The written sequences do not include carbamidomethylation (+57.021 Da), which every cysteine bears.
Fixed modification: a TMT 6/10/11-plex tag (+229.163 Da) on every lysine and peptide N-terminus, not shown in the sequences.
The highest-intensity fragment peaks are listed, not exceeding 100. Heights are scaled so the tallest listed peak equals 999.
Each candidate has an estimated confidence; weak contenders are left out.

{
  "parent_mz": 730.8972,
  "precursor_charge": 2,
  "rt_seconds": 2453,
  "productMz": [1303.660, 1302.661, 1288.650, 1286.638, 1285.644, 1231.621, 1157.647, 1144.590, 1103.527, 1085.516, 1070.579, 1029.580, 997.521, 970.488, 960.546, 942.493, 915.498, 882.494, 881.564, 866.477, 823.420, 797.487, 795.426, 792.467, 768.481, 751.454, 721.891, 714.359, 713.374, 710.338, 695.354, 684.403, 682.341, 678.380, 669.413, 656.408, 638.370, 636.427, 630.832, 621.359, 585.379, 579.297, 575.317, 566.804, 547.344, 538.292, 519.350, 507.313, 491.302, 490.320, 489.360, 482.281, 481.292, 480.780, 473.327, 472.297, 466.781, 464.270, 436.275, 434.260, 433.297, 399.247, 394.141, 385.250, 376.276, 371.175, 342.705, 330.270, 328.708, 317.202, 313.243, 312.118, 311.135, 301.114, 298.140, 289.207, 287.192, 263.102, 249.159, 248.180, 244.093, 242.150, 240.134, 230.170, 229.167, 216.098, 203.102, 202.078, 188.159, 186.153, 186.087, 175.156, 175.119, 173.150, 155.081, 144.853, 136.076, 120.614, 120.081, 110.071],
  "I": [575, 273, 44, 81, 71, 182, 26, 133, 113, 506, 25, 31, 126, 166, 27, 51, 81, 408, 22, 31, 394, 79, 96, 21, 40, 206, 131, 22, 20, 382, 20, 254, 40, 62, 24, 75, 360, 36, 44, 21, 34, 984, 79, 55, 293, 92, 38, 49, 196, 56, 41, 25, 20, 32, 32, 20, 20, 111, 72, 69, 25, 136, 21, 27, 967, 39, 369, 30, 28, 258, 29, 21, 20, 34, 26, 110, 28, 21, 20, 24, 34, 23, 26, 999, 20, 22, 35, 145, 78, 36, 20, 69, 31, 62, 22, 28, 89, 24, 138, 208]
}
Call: SFDMLFDK
Probability: 99%
Lower-ranked matches: none
Calculated monoisotopic mass: 1459.7787 Da | Mass error: +0.8 ppm | Explained intensity: 58% | Bond coverage: 7 of 7 | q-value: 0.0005 | Precursor neutral mass: 1459.780 Da | Order not shown by the fragments: none
Ion assignments: immonium F at 120.081, cleaved tag at 230.170, internal-FD at 263.102, a1 at 289.207, b1 at 317.202, y1 at 376.276, internal-FDM at 394.141, a2 at 436.275, b2 at 464.270, y2 at 491.302, b3 at 579.297, y3 at 638.370, a4 at 682.341, b4 at 710.338, parent-H2O++ at 721.891, y4 at 751.454, a5 at 795.426, b5 at 823.420, y5 at 882.494, a6 at 942.493, b6 at 970.488, y6 at 997.521, b7 at 1085.516, y7 at 1144.590

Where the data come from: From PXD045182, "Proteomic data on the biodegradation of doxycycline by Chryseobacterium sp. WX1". Organism: Chryseobacterium sp. P567. Recorded for this sample: strain: WX1; material: cells; time: 24 h; medium: doxycycline degradation medium. Protein digestion was performed with trypsin. For these measurements the instrument was Orbitrap Exploris 480 and fragmentation was done by HCD.